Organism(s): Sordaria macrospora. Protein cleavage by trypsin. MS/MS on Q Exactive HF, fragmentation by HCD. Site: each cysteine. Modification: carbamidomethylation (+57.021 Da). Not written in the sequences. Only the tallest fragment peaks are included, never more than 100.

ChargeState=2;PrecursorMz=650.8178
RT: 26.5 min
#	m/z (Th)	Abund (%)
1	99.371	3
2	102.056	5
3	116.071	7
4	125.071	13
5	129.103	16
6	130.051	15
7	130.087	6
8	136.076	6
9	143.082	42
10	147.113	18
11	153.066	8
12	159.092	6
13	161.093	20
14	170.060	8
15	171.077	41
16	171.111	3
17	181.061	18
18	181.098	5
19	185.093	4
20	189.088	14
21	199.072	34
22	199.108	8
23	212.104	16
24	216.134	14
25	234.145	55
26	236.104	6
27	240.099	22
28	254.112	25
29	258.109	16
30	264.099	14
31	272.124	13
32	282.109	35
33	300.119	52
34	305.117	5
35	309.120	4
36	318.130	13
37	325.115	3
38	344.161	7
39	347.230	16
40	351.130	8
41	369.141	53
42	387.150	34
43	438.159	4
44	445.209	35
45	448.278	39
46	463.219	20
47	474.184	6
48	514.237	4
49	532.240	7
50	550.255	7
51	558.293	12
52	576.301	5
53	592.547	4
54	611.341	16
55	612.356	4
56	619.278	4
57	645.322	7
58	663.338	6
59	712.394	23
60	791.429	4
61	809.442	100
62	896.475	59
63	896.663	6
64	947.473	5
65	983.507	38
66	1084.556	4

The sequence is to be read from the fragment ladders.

The precursor at m/z 650.8178, charge 2+, has a neutral mass of 1299.621 Da.

y series from the C-terminal end, starting value H2O + H+ (19.018):
y1 147.113: +128.095 = K
y2 234.145: +87.032 = S
y3 347.230: +113.085 = L/I
y4 448.278: +101.048 = T
y5 611.341: +163.063 = Y
y6 712.394: +101.053 = T
y7 809.442: +97.048 = P
y8 896.475: +87.033 = S
y9 983.507: +87.032 = S
y10 1084.556: +101.049 = T
What remains between the final y ion and the whole peptide (MH+)? 216.07 = a gap, perhaps D + T, or E + S

The b-ion series, read from the N-terminus, with a start of 1.007 (one proton):
b1 130.051: +129.044 = a mass that would fit E
b3 318.130: +188.079 = a gap, perhaps G + M, or S + T

From b 130.051, y 1084.556 and the neutral mass: 87.03 = S

From these steps alone: <129.044>STSSPTYTLSK. Mass does not tell L from I, so L stands for either.

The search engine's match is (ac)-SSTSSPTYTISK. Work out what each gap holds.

- (ac)-S: calculated 129.043, observed 129.044
Its calculated mass is 1299.619 Da, and the precursor gives 1299.621.

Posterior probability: 99%
Marked peaks:
102.056,a_1
129.103,y_1-18
130.051,b_1
130.087,y_1-17
136.076,Y immonium
147.113,y_1
181.098,internal PT-18
185.093,internal SP
189.088,a_2
199.072,b_2-18
199.108,internal PT
216.134,y_2-18
234.145,y_2
254.112,internal SSP-18
272.124,internal SSP
300.119,b_3-18
318.130,b_3
347.230,y_3
387.150,b_4-18
448.278,y_4
463.219,internal PTYT
474.184,b_5-18
576.301,internal PTYTI
611.341,y_5
663.338,internal PTYTIS
712.394,y_6
791.429,y_7-18
809.442,y_7
896.475,y_8
983.507,y_9
1084.556,y_10